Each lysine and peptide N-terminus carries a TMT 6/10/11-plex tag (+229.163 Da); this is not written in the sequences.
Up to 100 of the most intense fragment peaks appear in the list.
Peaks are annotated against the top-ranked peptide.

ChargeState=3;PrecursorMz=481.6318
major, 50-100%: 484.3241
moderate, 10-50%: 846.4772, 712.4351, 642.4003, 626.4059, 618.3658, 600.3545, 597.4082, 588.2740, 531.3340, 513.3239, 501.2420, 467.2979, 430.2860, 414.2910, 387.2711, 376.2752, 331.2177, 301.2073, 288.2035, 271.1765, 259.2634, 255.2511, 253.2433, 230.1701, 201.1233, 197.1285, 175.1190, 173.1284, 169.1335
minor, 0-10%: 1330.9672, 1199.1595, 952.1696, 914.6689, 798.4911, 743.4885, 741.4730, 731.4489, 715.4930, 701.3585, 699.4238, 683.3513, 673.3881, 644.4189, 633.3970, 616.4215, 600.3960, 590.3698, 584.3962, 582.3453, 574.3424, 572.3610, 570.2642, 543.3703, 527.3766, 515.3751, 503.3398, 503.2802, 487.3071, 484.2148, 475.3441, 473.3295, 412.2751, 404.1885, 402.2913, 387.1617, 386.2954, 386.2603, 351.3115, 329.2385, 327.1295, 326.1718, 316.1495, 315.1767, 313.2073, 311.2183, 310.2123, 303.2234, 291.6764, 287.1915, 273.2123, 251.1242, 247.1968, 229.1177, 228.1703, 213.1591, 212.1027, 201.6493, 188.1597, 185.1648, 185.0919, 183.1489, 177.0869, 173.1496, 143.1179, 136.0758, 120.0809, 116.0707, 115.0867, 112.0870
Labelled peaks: y1 = 175.1190, y2 = 288.2035, y3 = 387.2711, y4 = 484.3241, y5 = 597.4082, y6 = 712.4351, b1 = 331.2177, b2 = 430.2860, b3 = 531.3340, b4 = 618.3658, b5 = 731.4489, b6 = 846.4772, y2-NH3 = 271.1765, y4-NH3 = 467.2979, b2-H2O = 412.2751, b3-H2O = 513.3239, b4-H2O = 600.3545, a1 = 303.2234, a2 = 402.2913, a3 = 503.3398, a4 = 590.3698, int. PV-CO = 169.1335, int. VT-CO = 173.1284, int. VL-CO = 185.1648, int. PV = 197.1285, int. VT = 201.1233, int. VL = 213.1591, int. LD = 229.1177, int. LPV = 310.2123, int. SLD = 316.1495, int. DLP = 326.1718, imm R-NH3 = 112.0870, tag ion = 230.1701
Peptide: TVTSLDLPVLR
How sure: 99%
Chemical formula: C62[13C]4H116N15[15N]O19 | Theoretical neutral mass: 1441.8707 Da | Cleavages seen: 10 of 10 | Measured neutral mass: 1441.874 Da | Order not shown by the fragments: none

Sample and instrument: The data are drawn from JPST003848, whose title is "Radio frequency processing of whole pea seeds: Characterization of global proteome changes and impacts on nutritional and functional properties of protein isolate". Taxonomy: Lathyrus oleraceus subsp. oleraceus. The sample: material: seed protein isolate. The protease here was trypsin. MS used: Q Exactive.